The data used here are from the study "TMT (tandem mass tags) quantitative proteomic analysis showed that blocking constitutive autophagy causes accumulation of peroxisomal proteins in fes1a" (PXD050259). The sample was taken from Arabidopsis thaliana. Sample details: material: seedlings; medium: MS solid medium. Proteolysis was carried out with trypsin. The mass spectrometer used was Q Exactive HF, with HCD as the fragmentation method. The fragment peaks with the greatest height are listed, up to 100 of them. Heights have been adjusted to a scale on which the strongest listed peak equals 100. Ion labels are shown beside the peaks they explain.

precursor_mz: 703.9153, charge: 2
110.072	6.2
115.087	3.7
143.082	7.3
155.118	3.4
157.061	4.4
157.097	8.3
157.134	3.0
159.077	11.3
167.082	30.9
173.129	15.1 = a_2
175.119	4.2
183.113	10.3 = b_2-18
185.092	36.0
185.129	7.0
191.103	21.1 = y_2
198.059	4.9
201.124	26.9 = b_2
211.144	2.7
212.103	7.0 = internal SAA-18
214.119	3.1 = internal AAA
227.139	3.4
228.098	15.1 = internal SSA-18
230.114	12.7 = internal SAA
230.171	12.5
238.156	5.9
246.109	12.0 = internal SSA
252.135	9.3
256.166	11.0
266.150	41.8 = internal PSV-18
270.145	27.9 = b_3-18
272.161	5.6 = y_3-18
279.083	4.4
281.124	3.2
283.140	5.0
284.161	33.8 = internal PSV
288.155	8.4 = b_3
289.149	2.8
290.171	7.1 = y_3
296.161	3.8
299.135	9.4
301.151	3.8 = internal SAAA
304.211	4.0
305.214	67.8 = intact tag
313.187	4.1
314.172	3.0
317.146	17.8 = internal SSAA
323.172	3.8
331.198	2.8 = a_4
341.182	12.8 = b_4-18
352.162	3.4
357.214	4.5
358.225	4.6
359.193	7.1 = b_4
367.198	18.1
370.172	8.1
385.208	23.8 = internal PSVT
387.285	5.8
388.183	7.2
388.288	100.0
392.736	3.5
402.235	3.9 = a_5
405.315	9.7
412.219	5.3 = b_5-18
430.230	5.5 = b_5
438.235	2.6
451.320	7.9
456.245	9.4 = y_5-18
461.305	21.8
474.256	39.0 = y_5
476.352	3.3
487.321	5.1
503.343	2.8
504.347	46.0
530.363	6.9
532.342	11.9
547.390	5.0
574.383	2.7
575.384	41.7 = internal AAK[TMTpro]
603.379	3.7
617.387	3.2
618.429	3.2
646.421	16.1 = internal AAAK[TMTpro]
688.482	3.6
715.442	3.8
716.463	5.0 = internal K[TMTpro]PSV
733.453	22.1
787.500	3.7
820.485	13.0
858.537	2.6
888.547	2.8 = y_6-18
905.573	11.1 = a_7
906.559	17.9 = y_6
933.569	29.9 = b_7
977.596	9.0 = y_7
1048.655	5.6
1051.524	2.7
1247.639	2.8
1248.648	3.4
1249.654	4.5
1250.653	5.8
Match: LSSAAAK[TMTpro]PSVTA 0.99
Modifications: a TMTpro tag on K7; Molecular formula: C55[13C]7H108N14[15N]2O20; Calculated mass: 1405.8101 Da; Precursor error: +4.2 ppm; Share of listed intensity explained: 50%; Bonds covered: 8 of 11; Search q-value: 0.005; Order taken from the database: L1-S2, P8-S9, T11-A12